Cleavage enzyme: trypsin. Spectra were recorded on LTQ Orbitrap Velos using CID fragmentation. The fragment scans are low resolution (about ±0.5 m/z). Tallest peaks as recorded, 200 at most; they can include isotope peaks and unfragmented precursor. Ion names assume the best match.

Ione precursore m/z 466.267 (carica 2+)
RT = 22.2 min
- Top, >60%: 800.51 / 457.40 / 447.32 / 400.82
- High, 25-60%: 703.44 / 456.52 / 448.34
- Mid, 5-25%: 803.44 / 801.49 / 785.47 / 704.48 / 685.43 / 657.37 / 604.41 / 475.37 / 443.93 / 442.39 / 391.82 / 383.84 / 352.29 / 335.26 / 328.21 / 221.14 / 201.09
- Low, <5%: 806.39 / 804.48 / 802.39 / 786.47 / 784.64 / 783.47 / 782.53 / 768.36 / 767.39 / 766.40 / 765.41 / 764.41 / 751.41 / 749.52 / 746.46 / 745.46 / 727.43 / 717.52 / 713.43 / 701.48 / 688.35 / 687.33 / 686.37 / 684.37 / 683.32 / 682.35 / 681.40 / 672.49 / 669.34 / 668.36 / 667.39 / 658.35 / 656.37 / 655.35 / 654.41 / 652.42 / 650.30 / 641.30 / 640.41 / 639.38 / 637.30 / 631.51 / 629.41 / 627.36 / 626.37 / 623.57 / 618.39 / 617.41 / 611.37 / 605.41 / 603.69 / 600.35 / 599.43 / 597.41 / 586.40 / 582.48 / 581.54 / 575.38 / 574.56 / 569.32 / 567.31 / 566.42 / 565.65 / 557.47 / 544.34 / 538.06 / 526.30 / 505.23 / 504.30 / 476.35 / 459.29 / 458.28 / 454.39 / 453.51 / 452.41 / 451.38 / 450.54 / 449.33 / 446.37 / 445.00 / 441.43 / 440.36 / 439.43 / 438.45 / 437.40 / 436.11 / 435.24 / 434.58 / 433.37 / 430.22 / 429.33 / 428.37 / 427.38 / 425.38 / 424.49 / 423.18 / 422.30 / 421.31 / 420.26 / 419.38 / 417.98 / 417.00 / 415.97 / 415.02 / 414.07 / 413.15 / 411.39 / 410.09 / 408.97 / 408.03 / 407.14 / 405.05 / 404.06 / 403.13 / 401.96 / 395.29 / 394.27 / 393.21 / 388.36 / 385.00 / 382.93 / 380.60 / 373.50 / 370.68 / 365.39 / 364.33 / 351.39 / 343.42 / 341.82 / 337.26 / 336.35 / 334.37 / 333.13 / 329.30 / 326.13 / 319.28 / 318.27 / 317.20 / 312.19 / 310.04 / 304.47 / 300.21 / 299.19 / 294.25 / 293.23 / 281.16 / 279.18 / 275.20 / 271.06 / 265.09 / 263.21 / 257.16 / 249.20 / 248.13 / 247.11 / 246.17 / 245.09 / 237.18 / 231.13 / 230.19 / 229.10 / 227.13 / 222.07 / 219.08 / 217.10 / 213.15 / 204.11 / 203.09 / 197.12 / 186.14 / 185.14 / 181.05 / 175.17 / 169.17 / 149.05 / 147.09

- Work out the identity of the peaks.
  y1 +K: 147.09
y4 +SLK: 475.37
y5 +E: 604.41
y6 +V: 703.44
y6^2: 352.29
y7 +P: 800.51
y7^2: 400.82
b2 +MP: 229.10
b3 +V: 328.21
b6 +ESL: 657.37
b7 +K: 785.47
y5-18: 586.40
y6-18: 685.43
y7-18: 782.53
y7-18^2: 391.82
b6-18: 639.38
a2: 201.09
precursor-18^2: 457.40
y4 M+1: 476.35
y5 M+1: 605.41
b6-18 M+1: 640.41
b6 M+1: 658.35
y6 M+1: 704.48
b7 M+1: 786.47
y7 M+1: 801.49

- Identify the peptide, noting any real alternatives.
  MPVESLKK - 99%

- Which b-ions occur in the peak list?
  b2, b3, b6 and b7.

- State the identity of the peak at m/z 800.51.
  m/z 800.51 is assigned as y7, that is, the last 7 residues (PVESLKK), charge 1+.

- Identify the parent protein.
  Anaerobic nitric oxide reductase flavorubredoxin (FlRd) (FlavoRb) (norV, Q18B19), residues 366 to 373.

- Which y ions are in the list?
  y1, y4, y5, y6 and y7.